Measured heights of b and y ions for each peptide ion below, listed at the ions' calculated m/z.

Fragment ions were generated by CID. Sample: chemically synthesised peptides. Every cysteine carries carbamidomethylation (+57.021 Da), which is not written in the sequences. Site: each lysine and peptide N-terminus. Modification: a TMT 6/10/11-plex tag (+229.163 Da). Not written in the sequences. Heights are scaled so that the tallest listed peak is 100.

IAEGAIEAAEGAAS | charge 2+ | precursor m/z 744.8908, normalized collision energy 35
[
984.556|100.0 = b8
1055.593|100.0 = b9
784.477|80.0 = b6
1184.636|80.0 = b10
913.519|60.0 = b7
1312.695|40.0 = b12
343.254|20.0 = b1
434.188|20.0 = y5
543.334|20.0 = b3
671.393|20.0 = b5
705.305|20.0 = y8
1241.657|20.0 = b11
]

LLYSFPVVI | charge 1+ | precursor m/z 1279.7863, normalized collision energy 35
[
853.502|100.0 = b5
1148.692|79.0 = b8
706.434|43.0 = b4
1049.623|41.0 = b7
619.402|25.0 = b3
456.338|14.0 = b2
950.555|6.0 = b6
427.292|2.0 = y4
574.360|2.0 = y5
937.539|2.0 = y8
]

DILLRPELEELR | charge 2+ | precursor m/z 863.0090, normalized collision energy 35
[
690.914|100.0 = y11^2
1437.815|20.0 = b10
885.468|15.0 = y7
288.203|14.0 = y2
659.372|12.0 = y5
1066.646|10.0 = b7
840.550|9.0 = b5
719.411|8.0 = b10^2
1308.772|8.0 = b9
775.953|7.0 = b11^2
345.197|6.0 = b1
417.246|5.0 = y3
571.365|5.0 = b3
684.449|5.0 = b4
1550.899|5.0 = b11
458.281|4.0 = b2
654.890|2.0 = b9^2
1267.737|2.0 = y10
1380.821|2.0 = y11
533.827|1.0 = b7^2
634.372|1.0 = y10^2
1179.730|1.0 = b8
]

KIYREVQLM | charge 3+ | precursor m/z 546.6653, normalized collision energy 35
[
688.427|100.0 = b7^2
744.969|34.0 = b8^2
624.397|16.0 = b6^2
574.863|9.0 = b5^2
526.284|8.0 = y8^2
510.342|5.0 = b4^2
263.142|4.0 = y2
294.218|4.0 = b1^2
432.291|4.0 = b3^2
350.760|3.0 = b2^2
490.269|3.0 = y4
938.476|2.0 = y7
1051.560|2.0 = y8
587.428|1.0 = b1
]

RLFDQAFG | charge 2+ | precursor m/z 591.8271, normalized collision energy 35
[
381.229|100.0 = b4^2
554.311|65.0 = b7^2
480.777|44.0 = b6^2
761.451|34.0 = b4
445.258|28.0 = b5^2
960.546|14.0 = b6
223.108|8.0 = y2
422.203|5.0 = y4
889.509|4.0 = b5
386.271|3.0 = b1
646.424|3.0 = b3
499.355|1.0 = b2
]

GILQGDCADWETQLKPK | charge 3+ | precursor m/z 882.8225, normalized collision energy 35
[
1087.569|100.0 = b15^2
473.328|58.0 = y2
1159.562|54.0 = b9
744.453|45.0 = y8^2
813.467|31.0 = b6
917.500|31.0 = y11^2
830.586|22.0 = y3
1003.524|16.0 = y13^2
586.892|15.0 = y6^2
641.418|15.0 = b4
1124.096|14.0 = y15^2
943.670|13.0 = y4
513.360|12.0 = b3
400.276|10.0 = b2
1172.777|10.0 = y6
376.276|8.0 = y1
1474.683|8.0 = b11
472.339|7.0 = y4^2
1044.535|7.0 = b8
1067.554|6.0 = y14^2
1345.641|6.0 = b10
536.368|5.0 = y5^2
651.413|5.0 = y7^2
801.966|5.0 = y9^2
973.497|5.0 = b7
1071.729|5.0 = y5
415.797|4.0 = y3^2
975.014|4.0 = y12^2
1301.819|4.0 = y7
287.192|3.0 = b1
698.440|3.0 = b5
1180.638|3.0 = y16^2
1816.874|3.0 = b14
1833.993|3.0 = y11
837.485|2.0 = y10^2
1487.899|2.0 = y8
1575.731|2.0 = b12
1703.790|2.0 = b13
1136.096|1.0 = b16^2
]

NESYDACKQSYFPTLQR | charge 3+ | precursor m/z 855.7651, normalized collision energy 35
[
838.378|100.0 = b5
864.459|82.0 = y12^2
976.467|73.0 = b12^2
902.932|45.0 = b11^2
1047.020|38.0 = y15^2
1196.088|31.0 = b16^2
821.401|30.0 = b10^2
614.362|28.0 = y5
713.855|22.0 = b8^2
761.430|22.0 = y6
777.885|20.0 = b9^2
1011.526|20.0 = y8
1075.517|16.0 = b14^2
473.256|15.0 = b2
748.925|14.0 = y10^2
924.494|13.0 = y7
828.940|12.0 = y11^2
1111.541|12.0 = y16^2
1139.584|12.0 = y9
921.972|10.0 = y13^2
1003.504|10.0 = y14^2
1132.059|9.0 = b15^2
344.213|7.0 = b1
560.288|7.0 = b3
723.351|7.0 = b4
909.415|7.0 = b6
1554.762|5.0 = b9
1069.446|4.0 = b7
416.262|3.0 = y3
1024.993|3.0 = b13^2
517.309|2.0 = y4
570.296|2.0 = y9^2
303.178|1.0 = y2
1426.704|1.0 = b8
1496.842|1.0 = y10
]

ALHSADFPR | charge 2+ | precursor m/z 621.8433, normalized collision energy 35
[
824.446|100.0 = b6
419.240|83.0 = y3
414.291|13.0 = b2
829.395|13.0 = y7
301.207|10.0 = b1
412.727|9.0 = b6^2
551.350|9.0 = b3
971.515|9.0 = b7
692.336|8.0 = y6
942.479|8.0 = y8
272.172|4.0 = y2
638.382|4.0 = b4
709.419|4.0 = b5
415.201|3.0 = y7^2
534.267|3.0 = y4
605.304|3.0 = y5
175.119|2.0 = y1
486.261|2.0 = b7^2
1068.568|2.0 = b8
]